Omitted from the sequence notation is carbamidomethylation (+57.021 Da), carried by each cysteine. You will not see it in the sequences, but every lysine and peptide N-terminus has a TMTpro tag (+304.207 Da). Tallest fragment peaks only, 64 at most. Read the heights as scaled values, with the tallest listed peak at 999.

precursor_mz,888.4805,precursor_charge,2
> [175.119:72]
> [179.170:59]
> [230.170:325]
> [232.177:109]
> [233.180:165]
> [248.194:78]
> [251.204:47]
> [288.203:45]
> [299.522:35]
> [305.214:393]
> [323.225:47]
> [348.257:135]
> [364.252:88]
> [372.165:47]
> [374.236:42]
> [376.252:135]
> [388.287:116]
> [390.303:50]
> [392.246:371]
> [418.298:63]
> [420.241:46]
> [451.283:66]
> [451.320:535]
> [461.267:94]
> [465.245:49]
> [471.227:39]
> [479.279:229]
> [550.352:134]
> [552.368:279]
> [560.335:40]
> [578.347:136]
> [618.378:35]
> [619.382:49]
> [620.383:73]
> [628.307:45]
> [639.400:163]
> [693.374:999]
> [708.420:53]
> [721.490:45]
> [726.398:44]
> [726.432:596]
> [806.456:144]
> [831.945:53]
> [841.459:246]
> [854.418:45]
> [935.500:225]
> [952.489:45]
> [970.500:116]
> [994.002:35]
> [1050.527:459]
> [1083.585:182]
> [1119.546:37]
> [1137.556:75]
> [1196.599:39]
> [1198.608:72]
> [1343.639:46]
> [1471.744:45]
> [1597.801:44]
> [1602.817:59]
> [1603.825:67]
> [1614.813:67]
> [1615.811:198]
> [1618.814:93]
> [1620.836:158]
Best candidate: SSVDLEDSSTK (99%)
Modifications: only the fixed ones; Precursor mass error: +1.1 ppm; Backbone bonds with an ion: 10 of 10; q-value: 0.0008; Observed mass: 1774.946 Da
Explained peaks: b4 (693.374); y4 (726.432); y1 (451.320); b7 (1050.527); whole tag (305.214); b1 (392.246); y2 (552.368); y5 (841.459); b2 (479.279); b6 (935.500); y7 (1083.585); y3 (639.400); b5 (806.456); b3 (578.347); a3 (550.352); y6 (970.500); b2-18 (461.267); a1 (364.252); b8 (1137.556); y8 (1198.608); a2 (451.283); y4-18 (708.420); y6-18 (952.489); b3-18 (560.335); b8-18 (1119.546)

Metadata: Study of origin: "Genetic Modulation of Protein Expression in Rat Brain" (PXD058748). This one is from Rattus norvegicus. Conditions of this sample: material: whole brain. The proteins underwent trypsin digestion. Peptides were fragmented with HCD and the spectra were recorded on Orbitrap Fusion.